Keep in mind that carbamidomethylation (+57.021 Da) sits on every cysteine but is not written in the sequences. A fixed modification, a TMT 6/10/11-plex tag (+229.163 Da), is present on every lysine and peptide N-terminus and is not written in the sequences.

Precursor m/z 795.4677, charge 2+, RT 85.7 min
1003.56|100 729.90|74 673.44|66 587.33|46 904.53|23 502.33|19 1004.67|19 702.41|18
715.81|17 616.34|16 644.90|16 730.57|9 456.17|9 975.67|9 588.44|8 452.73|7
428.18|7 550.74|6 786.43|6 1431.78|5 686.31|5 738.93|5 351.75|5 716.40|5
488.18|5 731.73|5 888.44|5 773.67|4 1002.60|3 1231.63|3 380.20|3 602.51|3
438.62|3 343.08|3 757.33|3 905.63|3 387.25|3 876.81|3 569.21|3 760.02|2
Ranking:
#1 KDAMVPMGGLL (99%)
Modifications: only the fixed ones; Chemical formula: C65[13C]8H126N14[15N]2O18S2; Error: +7.7 ppm; Bonds covered: 7 of 10; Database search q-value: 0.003; Source protein: Tryptophanase (tnaA, Q8XB34); Taxon: Escherichia coli; Order taken from the database: K1-D2, A3-M4, P6-M7
Fragment matches:
1003.56|100[b5 or y10] 729.90|74[b10++] 673.44|66[b9++] 587.33|46[y6] 904.53|23[b4] 502.33|19[b5++] 1004.67|19[unknown] 702.41|18[b2]
715.81|17[unknown] 616.34|16[b7++] 644.90|16[b8++] 730.57|9[unknown] 456.17|9[unknown] 975.67|9[a5] 588.44|8[y6 13C] 452.73|7[unknown]
428.18|7[unknown] 550.74|6[unknown] 786.43|6[precursor-H2O++] 1431.78|5[unknown] 686.31|5[y7] 738.93|5[unknown] 351.75|5[unknown] 716.40|5[unknown]
488.18|5[unknown] 731.73|5[unknown] 888.44|5[y9] 773.67|4[unknown] 1002.60|3[unknown] 1231.63|3[b7] 380.20|3[unknown] 602.51|3[unknown]
438.62|3[unknown] 343.08|3[unknown] 757.33|3[unknown] 905.63|3[b4 13C] 387.25|3[unknown] 876.81|3[unknown] 569.21|3[y6-H2O] 760.02|2[unknown]

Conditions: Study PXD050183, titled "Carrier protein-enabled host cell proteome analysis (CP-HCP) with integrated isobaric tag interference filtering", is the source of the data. Derived from Escherichia coli. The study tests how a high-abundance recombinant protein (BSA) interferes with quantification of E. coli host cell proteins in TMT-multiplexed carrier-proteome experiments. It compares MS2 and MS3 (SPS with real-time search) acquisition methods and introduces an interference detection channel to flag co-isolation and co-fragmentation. Sample conditions: strain: DH5-alpha; material: cell lysate digest; medium: LB broth. enzyme=trypsin. Precursors were fragmented using CID; instrument: Orbitrap Fusion. Low-resolution MS/MS; allow 0.5 m/z on fragment masses.